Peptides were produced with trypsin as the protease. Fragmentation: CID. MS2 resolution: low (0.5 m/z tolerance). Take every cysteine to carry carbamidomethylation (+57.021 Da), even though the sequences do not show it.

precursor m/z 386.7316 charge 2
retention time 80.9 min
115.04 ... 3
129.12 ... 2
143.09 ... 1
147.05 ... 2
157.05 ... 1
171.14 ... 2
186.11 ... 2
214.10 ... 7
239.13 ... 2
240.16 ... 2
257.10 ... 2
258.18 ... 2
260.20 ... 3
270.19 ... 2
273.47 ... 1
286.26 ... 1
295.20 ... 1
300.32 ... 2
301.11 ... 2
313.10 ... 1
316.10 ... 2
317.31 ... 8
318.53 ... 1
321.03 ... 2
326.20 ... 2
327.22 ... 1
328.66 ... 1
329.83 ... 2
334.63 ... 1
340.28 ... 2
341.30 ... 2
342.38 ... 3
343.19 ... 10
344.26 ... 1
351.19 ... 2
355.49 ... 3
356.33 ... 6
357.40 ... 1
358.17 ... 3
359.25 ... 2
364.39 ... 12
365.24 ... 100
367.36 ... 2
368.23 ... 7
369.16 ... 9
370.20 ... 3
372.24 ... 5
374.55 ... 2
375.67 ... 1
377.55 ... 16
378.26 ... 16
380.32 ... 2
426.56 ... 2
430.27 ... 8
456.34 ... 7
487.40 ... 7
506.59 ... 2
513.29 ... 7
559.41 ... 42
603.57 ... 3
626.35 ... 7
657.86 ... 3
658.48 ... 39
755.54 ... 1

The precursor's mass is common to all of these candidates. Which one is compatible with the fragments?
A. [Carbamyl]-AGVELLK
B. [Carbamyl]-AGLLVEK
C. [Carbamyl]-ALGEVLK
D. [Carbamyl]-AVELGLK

The answer is [Carbamyl]-AVELGLK, option D. Compare the matched b and y ions: 8 for A, 7 for B, 9 for C and 13 for D.

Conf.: good
Peaks accounted for:
147.05 → y1
260.20 → y2
317.31 → y3
430.27 → y4
559.41 → y5
658.48 → y6
115.04 → b1
214.10 → b2
343.19 → b3
456.34 → b4
513.29 → b5
626.35 → b6
186.11 → a2
377.55 → parent-H2O²⁺